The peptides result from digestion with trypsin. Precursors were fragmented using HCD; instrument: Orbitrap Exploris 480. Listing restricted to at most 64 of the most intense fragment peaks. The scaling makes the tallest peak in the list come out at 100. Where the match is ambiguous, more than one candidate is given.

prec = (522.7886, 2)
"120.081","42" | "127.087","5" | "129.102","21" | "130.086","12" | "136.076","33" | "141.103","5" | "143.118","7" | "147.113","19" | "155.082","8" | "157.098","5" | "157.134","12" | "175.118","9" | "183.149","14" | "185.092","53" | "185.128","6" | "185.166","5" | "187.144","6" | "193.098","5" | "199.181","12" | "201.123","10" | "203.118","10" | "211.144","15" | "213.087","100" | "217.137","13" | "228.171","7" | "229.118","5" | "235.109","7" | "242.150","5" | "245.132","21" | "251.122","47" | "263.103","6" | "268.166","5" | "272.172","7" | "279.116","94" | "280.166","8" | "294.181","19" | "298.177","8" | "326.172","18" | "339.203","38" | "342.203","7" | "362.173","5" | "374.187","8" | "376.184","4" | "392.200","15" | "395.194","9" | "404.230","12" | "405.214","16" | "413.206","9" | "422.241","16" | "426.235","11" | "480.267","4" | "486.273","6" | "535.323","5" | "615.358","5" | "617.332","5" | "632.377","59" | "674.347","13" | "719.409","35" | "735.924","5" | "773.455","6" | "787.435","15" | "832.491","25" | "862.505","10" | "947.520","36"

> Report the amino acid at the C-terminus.
Lysine, written K.

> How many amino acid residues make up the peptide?
9 residues in total.

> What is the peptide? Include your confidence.
PDLSPLQFK
Estimated confidence: high

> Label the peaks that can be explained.
213.087 → b(2)
632.377 → y(5)
185.092 → a(2)
120.081 → imm. F
339.203 → PLQ internal
947.520 → y(8)
719.409 → y(6)
832.491 → y(7)
129.102 → y(1)-H2O
294.181 → y(2)
147.113 → y(1)
326.172 → b(3)
422.241 → y(3)
405.214 → y(3)-NH3
211.144 → PL internal
183.149 → PL-CO internal
404.230 → y(3)-H2O
130.086 → y(1)-NH3
426.235 → SPLQ internal
201.123 → LS internal
395.194 → b(4)-H2O
413.206 → b(4)
298.177 → a(3)
486.273 → PLQF internal
535.323 → y(4)
229.118 → DL internal
242.150 → LQ internal
268.166 → y(4)++